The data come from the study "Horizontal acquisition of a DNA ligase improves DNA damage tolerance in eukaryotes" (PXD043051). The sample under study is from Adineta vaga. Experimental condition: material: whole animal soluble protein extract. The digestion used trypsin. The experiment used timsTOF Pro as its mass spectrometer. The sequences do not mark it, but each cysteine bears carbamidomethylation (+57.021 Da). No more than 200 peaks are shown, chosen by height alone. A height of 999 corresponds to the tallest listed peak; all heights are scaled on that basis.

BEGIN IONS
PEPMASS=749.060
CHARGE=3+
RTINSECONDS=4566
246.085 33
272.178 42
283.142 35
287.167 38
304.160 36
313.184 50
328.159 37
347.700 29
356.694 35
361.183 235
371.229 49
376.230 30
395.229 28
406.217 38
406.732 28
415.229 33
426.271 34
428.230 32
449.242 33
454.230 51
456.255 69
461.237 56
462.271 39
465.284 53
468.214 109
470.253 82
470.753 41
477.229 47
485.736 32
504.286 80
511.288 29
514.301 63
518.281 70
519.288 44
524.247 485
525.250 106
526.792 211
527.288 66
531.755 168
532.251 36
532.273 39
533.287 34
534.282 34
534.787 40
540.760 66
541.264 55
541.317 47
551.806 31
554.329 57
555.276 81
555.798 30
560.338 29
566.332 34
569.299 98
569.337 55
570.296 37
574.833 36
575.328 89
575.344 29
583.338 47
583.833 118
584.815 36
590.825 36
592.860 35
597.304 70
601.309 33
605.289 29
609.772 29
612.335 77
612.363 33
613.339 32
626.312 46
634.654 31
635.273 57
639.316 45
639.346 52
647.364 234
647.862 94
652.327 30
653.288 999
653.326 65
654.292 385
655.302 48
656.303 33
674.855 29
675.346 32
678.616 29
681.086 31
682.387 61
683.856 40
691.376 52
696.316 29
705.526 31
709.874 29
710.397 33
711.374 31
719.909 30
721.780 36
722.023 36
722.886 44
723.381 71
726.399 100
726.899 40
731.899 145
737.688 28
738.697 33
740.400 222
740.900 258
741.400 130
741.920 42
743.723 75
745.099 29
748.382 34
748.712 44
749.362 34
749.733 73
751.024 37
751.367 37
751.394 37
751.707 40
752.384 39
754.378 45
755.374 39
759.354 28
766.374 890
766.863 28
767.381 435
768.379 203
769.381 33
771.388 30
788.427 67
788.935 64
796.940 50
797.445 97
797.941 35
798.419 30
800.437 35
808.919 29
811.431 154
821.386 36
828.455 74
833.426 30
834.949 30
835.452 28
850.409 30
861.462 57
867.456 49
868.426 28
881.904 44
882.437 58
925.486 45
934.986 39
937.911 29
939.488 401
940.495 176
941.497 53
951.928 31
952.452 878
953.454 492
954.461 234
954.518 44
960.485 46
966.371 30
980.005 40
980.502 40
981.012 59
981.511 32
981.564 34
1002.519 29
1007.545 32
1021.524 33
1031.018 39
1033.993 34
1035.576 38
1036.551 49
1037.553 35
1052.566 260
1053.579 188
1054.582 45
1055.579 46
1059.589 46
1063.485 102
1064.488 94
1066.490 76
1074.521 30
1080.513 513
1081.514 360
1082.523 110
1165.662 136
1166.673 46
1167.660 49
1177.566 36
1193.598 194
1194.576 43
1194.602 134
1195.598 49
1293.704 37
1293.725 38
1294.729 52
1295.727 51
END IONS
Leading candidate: unidentified
Precursor neutral mass: 2244.158 Da